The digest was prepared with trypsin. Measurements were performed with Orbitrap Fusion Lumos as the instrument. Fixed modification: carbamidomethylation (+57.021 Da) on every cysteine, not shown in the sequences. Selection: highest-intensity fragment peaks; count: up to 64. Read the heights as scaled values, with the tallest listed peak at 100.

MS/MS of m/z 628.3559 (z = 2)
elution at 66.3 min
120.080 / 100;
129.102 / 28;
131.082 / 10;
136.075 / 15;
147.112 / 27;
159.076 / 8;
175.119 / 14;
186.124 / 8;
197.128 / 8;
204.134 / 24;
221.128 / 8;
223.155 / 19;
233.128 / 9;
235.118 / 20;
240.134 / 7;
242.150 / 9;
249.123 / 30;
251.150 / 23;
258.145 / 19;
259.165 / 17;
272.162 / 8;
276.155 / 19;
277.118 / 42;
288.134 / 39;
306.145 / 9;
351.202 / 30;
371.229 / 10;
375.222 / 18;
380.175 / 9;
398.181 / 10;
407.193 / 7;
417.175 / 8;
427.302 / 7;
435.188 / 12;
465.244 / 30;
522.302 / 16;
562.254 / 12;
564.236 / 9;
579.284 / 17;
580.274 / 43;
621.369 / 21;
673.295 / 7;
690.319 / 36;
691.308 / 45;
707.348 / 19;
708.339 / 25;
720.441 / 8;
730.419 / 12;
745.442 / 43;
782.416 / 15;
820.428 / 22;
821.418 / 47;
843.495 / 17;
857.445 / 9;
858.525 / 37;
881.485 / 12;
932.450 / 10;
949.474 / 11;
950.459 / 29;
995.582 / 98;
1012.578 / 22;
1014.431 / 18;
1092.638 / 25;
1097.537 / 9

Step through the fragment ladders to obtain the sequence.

The precursor at m/z 628.3559, charge 2+, has a neutral mass of 1254.697 Da.

y ions read from the C-terminal end; the starting point is water plus a proton (19.018):
y1 147.112: +128.094 = K
y2 276.155: +129.043 = E
y3 375.222: +99.067 = V
y? 745.442: +370.220 = an unresolved gap
y? 858.525: +113.083 = L/I
y? 995.582: +137.057 = H
y? 1092.638: +97.056 = P
Taking the last y ion from MH+ leaves 163.07 = Y

b series, N-terminal residue first, counted from a proton (1.007):
b? 398.181: +397.174 = an unresolved gap
b? 782.416: +384.235 = an unresolved gap
b? 881.485: +99.069 = V
Remainder from the last b ion to MH+ minus water: 356.21 = an unresolved gap

Joining the ladders at b 782.416 and y 745.442: 271.15 = a gap consistent with D + R

So far the sequence reads YPHL[271.15 Da]VVEK, with masses in place of the unread parts. Any L could be I.

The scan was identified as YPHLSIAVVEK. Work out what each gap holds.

The gap of 271.15 is SIA, calculated 271.153.
Calculated mass 1254.697 Da; observed 1254.697 Da.

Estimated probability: 99%
Peaks accounted for: 129.102 -> y1-H2O; 136.075 -> immonium Y; 147.112 -> y1; 233.128 -> a2; 258.145 -> y2-H2O; 276.155 -> y2; 371.229 -> int SIAV; 375.222 -> y3; 380.175 -> b3-H2O; 398.181 -> b3; 745.442 -> y7; 782.416 -> b7; 858.525 -> y8; 881.485 -> b8; 995.582 -> y9; 1092.638 -> y10
Probably mixed in: GTFEIQDNFGK (2+), giving 159.076 -> b2; 204.134 -> y2; 306.145 -> b3; 351.202 -> y3; 435.188 -> b4; 465.244 -> y4; 580.274 -> y5; 821.418 -> y7; 950.459 -> y8